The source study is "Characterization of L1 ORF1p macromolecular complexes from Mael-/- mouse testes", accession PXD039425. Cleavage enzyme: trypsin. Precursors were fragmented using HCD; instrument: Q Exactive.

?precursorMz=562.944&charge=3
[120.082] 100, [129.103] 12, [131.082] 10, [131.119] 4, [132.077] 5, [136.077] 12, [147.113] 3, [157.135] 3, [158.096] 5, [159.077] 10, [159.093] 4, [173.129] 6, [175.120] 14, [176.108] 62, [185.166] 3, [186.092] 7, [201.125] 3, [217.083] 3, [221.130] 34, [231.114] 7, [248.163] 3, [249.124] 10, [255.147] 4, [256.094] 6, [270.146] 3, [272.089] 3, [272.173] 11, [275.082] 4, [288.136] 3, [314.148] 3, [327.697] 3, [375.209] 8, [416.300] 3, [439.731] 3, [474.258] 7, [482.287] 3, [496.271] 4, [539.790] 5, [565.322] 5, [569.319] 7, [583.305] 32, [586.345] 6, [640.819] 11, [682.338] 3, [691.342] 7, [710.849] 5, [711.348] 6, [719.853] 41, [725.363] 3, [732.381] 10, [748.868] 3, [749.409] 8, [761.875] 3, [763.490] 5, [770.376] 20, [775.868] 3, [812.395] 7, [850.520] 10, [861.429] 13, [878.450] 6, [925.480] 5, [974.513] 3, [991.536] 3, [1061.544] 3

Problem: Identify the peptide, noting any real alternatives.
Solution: FTGTDSSIEYSARPR
Assignment confidence: 99%
Also possible: none found

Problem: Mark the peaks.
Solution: 120.082 [F immonium] | 136.077 [Y immonium] | 158.096 [y1-NH3] | 173.129 [int SI-CO] | 175.120 [y1] | 201.125 [int SI] | 217.083 [int TD] | 221.130 [a2] | 231.114 [b2-H2O] | 249.124 [b2] | 255.147 [y2-NH3] | 272.173 [y2] | 288.136 [b3-H2O] | 375.209 [y6²⁺] | 439.731 [y7²⁺] | 482.287 [y4-NH3] | 496.271 [y8²⁺] | 539.790 [y9²⁺] | 569.319 [y5-NH3] | 583.305 [y10²⁺] | 586.345 [y5] | 640.819 [y11²⁺] | 682.338 [y12-H2O²⁺] | 691.342 [y12²⁺] | 710.849 [y13-H2O²⁺] | 711.348 [y13-H2O²⁺ iso1] | 719.853 [y13²⁺] | 732.381 [y6-NH3] | 749.409 [y6] | 770.376 [y14²⁺] | 861.429 [y7-NH3] | 878.450 [y7] | 974.513 [y8-NH3] | 991.536 [y8] | 1061.544 [y9-NH3]
Apparently also in the isolation window: ASGNYATVISHNPETK/3 at m/z 563.62, with 147.113 [y1] | 159.077 [b2] | 248.163 [y2] | 474.258 [y4] | 725.363 [y6] | 812.395 [y7] | 925.480 [y8]